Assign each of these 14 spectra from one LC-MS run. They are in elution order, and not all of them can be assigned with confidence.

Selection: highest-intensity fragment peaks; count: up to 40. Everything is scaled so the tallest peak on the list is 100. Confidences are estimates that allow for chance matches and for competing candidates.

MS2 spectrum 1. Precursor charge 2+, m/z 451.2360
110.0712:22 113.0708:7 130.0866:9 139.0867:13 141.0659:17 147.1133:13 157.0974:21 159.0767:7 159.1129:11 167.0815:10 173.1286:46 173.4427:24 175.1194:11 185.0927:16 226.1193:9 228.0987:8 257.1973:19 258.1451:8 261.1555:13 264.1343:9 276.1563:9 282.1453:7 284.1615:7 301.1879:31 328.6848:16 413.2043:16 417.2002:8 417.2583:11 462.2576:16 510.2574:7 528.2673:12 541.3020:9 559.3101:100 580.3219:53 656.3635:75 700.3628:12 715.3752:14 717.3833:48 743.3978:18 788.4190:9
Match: GTSPPSVEK (confidence 0.99)
Peaks accounted for:
- 130.09: y1-NH3
- 141.07: b2-H2O
- 147.11: y1
- 159.08: b2
- 228.10: b3-H2O
- 258.15: y2-H2O
- 264.13: internal-SPP-H2O
- 276.16: y2
- 282.15: internal-SPP
- 284.16: internal-PSV
- 328.68: y6++
- 413.20: internal-PSVE
- 462.26: y4
- 510.26: internal-PPSVE
- 541.30: y5-H2O
- 559.31: y5
- 656.36: y6
- 743.40: y7

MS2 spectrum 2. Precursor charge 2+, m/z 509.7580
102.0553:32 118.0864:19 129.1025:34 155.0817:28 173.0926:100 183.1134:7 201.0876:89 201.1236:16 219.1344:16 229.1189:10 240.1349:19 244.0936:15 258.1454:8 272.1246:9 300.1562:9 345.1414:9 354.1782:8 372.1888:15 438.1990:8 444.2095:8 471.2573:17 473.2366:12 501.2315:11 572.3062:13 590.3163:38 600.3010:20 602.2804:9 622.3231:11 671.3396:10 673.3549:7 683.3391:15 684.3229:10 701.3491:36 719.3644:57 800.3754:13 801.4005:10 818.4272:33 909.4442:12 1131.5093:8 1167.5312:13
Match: AEVEKNETV (confidence 0.99)
Peaks accounted for:
- 102.06: immonium E
- 118.09: y1
- 173.09: a2
- 201.09: b2
- 201.12: y2-H2O
- 219.13: y2
- 229.12: internal-EV
- 240.13: internal-EK-H2O
- 244.09: internal-NE
- 258.15: internal-EK
- 300.16: b3
- 345.14: internal-NET
- 354.18: internal-EKN-H2O
- 372.19: internal-EKN
- 444.21: y4-H2O
- 471.26: internal-VEKN
- 473.24: internal-KNET
- 501.23: internal-EKNE
- 572.31: y5-H2O
- 590.32: y5
- 671.34: b6
- 701.35: y6-H2O
- 719.36: y6
- 800.38: b7
- 801.40: y7-NH3
- 818.43: y7

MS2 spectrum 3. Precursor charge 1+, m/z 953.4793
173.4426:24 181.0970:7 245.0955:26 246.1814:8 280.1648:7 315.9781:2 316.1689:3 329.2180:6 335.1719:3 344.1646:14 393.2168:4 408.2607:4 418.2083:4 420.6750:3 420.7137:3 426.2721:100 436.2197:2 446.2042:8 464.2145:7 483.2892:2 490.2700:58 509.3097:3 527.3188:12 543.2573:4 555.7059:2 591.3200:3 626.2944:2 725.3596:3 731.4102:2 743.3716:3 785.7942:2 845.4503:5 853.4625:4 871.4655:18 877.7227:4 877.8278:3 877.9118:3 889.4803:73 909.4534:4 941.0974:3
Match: GTGFTPM(ox)VK (confidence 0.99)
Peaks accounted for:
- 246.18: y2
- 329.22: y3-CH4SO
- 344.16: internal-PM(ox)V
- 393.22: y3
- 426.27: y4-CH4SO
- 436.22: a5
- 446.20: b5-H2O
- 464.21: b5
- 490.27: y4
- 527.32: y5-CH4SO
- 543.26: b6-H2O
- 591.32: y5
- 731.41: y7-CH4SO
- 743.37: b8-CH4SO
- 889.48: parent-CH4SO

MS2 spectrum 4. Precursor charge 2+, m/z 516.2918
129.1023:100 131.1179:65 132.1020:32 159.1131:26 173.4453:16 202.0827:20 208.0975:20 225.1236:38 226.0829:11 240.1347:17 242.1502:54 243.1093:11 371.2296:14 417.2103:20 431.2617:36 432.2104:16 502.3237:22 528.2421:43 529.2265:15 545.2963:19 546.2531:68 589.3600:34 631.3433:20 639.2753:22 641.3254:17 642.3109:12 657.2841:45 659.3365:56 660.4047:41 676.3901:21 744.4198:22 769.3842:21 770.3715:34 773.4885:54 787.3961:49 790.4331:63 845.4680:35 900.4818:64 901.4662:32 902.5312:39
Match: IQNSSKELL (confidence 0.99)
Peaks accounted for:
- 132.10: y1
- 225.12: b2-NH3
- 242.15: b2
- 417.21: internal-NSSK
- 432.21: internal-SSKE
- 502.32: y4
- 589.36: y5
- 641.33: b6-NH3
- 676.39: y6
- 769.38: b7-H2O
- 770.37: b7-NH3
- 787.40: b7
- 790.43: y7
- 900.48: b8
- 901.47: y8-NH3
Probable second peptide in the scan: KELATVRTI [z=2] - b3 371.23, y6 660.40, y7 773.49, y8 902.53

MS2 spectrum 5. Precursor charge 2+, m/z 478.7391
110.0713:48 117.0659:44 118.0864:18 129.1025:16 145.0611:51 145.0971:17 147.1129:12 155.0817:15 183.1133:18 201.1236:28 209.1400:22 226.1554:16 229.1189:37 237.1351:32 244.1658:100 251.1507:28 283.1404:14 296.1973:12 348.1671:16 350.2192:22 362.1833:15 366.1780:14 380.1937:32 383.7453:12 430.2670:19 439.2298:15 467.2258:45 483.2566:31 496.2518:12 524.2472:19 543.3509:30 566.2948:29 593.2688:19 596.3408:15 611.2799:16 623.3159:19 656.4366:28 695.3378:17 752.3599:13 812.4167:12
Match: SGSEIHVEV (confidence 0.99)
Peaks accounted for:
- 110.07: immonium H
- 117.07: a2
- 118.09: y1
- 145.06: b2
- 229.12: y2-H2O
- 348.17: internal-HVE-H2O
- 350.22: internal-IHV
- 362.18: internal-EIH-H2O
- 366.18: internal-HVE
- 380.19: internal-EIH
- 467.23: internal-SEIH
- 483.26: y4
- 593.27: b6-H2O
- 596.34: y5
- 611.28: b6
- 812.42: y7

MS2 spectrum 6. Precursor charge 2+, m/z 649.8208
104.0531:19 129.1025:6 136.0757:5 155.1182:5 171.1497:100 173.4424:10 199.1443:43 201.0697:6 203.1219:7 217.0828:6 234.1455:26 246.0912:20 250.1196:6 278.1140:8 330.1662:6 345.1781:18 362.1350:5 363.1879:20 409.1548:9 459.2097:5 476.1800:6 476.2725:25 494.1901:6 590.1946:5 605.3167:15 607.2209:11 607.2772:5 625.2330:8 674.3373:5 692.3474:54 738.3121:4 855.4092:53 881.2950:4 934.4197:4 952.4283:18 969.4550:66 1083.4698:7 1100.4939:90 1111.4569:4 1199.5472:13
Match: VVMNYSEIESK (confidence 0.99)
Peaks accounted for:
- 104.05: immonium M
- 129.10: y1-H2O
- 136.08: immonium Y
- 171.15: a2
- 199.14: b2
- 217.08: internal-SE
- 234.15: y2
- 246.09: internal-MN
- 250.12: internal-NY-CO
- 278.11: internal-NY
- 330.17: internal-SEI
- 345.18: y3-H2O
- 363.19: y3
- 409.15: internal-MNY
- 459.21: internal-SEIE
- 476.27: y4
- 494.19: internal-NYSE
- 605.32: y5
- 674.34: y6-H2O
- 692.35: y6
- 855.41: y7
- 952.43: y8-NH3
- 969.46: y8
- 1083.47: y9-NH3
- 1100.49: y9

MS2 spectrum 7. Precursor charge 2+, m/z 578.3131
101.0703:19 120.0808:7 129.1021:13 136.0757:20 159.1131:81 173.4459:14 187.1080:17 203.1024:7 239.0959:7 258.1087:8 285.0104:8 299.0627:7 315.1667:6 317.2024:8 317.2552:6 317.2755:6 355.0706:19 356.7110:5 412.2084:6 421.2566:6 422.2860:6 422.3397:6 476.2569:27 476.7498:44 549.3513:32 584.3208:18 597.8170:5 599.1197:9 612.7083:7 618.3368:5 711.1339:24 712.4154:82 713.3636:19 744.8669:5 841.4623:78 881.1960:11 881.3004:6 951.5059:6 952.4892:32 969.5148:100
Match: SVQEYFVRK (confidence 0.99)
Peaks accounted for:
- 101.07: immonium Q
- 120.08: immonium F
- 129.10: y1-H2O
- 136.08: immonium Y
- 159.11: a2
- 187.11: b2
- 258.11: internal-QE
- 315.17: b3
- 356.71: y5++
- 476.26: y7-H2O++
- 476.75: y7-NH3++
- 549.35: y4
- 712.42: y5
- 841.46: y6
- 951.51: y7-H2O
- 952.49: y7-NH3
- 969.51: y7

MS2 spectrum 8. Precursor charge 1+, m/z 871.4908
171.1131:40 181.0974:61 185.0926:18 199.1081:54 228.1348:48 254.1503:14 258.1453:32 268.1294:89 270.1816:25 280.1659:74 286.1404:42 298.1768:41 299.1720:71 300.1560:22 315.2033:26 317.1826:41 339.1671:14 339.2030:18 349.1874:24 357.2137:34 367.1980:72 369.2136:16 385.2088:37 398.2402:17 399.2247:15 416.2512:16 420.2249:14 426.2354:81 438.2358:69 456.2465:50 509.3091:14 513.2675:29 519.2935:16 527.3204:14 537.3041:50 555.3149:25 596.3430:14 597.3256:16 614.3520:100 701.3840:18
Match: AVSPTVQGL (confidence 0.99)
Peaks accounted for:
- 171.11: b2
- 258.15: b3
- 268.13: internal-SPT-H2O
- 280.17: internal-PTV-H2O
- 286.14: internal-SPT
- 298.18: internal-PTV
- 299.17: y3-H2O
- 317.18: y3
- 385.21: internal-VSPT
- 398.24: y4-H2O
- 399.22: y4-NH3
- 416.25: y4
- 426.24: internal-PTVQ
- 438.24: b5-H2O
- 456.25: b5
- 527.32: a6
- 537.30: b6-H2O
- 555.31: b6
- 596.34: y6-H2O
- 597.33: y6-NH3
- 614.35: y6
- 701.38: y7

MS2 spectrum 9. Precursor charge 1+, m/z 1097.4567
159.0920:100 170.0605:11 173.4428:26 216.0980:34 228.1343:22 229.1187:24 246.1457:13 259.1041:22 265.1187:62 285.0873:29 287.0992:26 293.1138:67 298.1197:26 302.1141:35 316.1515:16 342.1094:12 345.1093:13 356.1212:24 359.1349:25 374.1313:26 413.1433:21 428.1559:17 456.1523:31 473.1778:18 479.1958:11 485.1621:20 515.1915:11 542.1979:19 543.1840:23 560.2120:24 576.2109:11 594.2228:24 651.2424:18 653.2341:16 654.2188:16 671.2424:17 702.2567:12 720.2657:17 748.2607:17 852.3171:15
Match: YEWDGNSQV (confidence 0.99)
Peaks accounted for:
- 159.09: immonium W
- 228.13: y2-H2O
- 246.15: y2
- 259.10: internal-GNS
- 265.12: a2
- 287.10: internal-DGN
- 293.11: b2
- 359.13: internal-WDG
- 374.13: internal-DGNS
- 473.18: internal-WDGN
- 479.20: b3
- 576.21: b4-H2O
- 594.22: b4
- 651.24: b5
- 748.26: b6-NH3
- 852.32: b7

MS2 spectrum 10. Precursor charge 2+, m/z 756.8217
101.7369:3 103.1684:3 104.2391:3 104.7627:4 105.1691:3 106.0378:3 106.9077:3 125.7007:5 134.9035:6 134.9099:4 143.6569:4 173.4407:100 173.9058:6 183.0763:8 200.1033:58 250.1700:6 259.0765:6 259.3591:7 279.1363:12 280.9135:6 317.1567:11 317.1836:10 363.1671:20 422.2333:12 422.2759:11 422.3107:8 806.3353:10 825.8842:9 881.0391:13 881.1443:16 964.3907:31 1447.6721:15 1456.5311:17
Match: AQYWPTDDQEM(ox)L (confidence 0.90)
Peaks accounted for:
- 183.08: b2-NH3
- 200.10: b2
- 279.14: y2
- 363.17: b3
- 964.39: y8

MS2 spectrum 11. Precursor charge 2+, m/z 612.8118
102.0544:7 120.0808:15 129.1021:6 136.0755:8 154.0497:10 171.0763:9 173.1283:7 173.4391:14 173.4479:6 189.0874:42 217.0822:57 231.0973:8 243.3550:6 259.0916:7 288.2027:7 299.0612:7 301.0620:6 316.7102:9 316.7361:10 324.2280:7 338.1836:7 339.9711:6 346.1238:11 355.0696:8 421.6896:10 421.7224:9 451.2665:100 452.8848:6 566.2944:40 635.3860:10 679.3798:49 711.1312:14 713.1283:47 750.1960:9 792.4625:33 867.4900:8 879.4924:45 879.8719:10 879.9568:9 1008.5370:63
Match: SEESILDLRY (confidence 0.99)
Peaks accounted for:
- 102.05: immonium E
- 136.08: immonium Y
- 189.09: a2
- 217.08: b2
- 231.10: internal-EE-CO
- 259.09: internal-EE
- 338.18: y2
- 346.12: b3
- 451.27: y3
- 566.29: y4
- 679.38: y5
- 792.46: y6
- 879.49: y7
- 1008.54: y8

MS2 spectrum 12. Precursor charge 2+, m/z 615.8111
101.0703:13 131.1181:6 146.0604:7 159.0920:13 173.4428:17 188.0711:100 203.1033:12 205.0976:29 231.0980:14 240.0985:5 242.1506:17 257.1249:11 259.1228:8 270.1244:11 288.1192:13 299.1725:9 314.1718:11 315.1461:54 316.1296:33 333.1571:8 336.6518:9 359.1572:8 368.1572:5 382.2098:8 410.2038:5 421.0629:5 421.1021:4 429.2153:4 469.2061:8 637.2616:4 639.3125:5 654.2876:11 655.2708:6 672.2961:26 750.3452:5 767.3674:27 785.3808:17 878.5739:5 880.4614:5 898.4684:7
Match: TEGAQQGLLQW (confidence 0.99)
Peaks accounted for:
- 101.07: immonium Q
- 159.09: immonium W
- 203.10: a2
- 205.10: y1
- 231.10: b2
- 242.15: internal-LQ
- 257.12: internal-QQ
- 288.12: b3
- 299.17: internal-QGL
- 315.15: y2-H2O
- 316.13: y2-NH3
- 333.16: y2
- 359.16: b4
- 429.22: y3-NH3
- 469.21: b5-H2O
- 654.29: b7-H2O
- 655.27: b7-NH3
- 672.30: b7
- 767.37: b8-H2O
- 785.38: b8
- 880.46: b9-H2O
- 898.47: b9

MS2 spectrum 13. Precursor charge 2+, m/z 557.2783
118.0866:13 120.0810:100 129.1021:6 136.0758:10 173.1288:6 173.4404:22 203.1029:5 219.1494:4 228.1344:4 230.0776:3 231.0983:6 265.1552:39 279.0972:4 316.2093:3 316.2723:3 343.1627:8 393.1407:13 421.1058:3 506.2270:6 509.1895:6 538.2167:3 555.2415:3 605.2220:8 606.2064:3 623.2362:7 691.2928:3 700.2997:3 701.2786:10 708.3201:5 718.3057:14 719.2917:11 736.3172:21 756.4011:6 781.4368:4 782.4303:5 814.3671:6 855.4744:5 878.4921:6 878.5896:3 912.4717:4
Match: TEYDNLLFV (confidence 0.99)
Peaks accounted for:
- 118.09: y1
- 120.08: immonium F
- 136.08: immonium Y
- 203.10: a2
- 228.13: internal-NL
- 230.08: internal-DN
- 231.10: b2
- 265.16: y2
- 279.10: internal-YD
- 343.16: internal-DNL
- 393.14: internal-YDN
- 506.23: internal-YDNL
- 509.19: b4
- 605.22: b5-H2O
- 606.21: b5-NH3
- 623.24: b5
- 708.32: a6
- 718.31: b6-H2O
- 719.29: b6-NH3
- 736.32: b6

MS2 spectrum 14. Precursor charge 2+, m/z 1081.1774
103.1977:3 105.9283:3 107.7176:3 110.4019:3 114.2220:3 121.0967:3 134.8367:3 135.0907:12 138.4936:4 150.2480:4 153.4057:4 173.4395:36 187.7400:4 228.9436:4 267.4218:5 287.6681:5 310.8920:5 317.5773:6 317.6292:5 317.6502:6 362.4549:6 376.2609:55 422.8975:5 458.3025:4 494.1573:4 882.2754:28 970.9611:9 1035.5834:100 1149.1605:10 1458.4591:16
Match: unidentified

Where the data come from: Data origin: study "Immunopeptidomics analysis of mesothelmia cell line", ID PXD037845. The sample was obtained from Homo sapiens. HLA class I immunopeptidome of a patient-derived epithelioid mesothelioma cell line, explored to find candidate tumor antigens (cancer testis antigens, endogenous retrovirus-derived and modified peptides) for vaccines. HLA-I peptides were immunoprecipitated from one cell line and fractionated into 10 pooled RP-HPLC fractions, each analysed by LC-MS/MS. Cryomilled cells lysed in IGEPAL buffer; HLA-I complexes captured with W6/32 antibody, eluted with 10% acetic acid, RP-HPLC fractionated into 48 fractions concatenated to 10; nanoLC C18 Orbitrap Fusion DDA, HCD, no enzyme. Protease: none. The mass spectrometer was Orbitrap Fusion.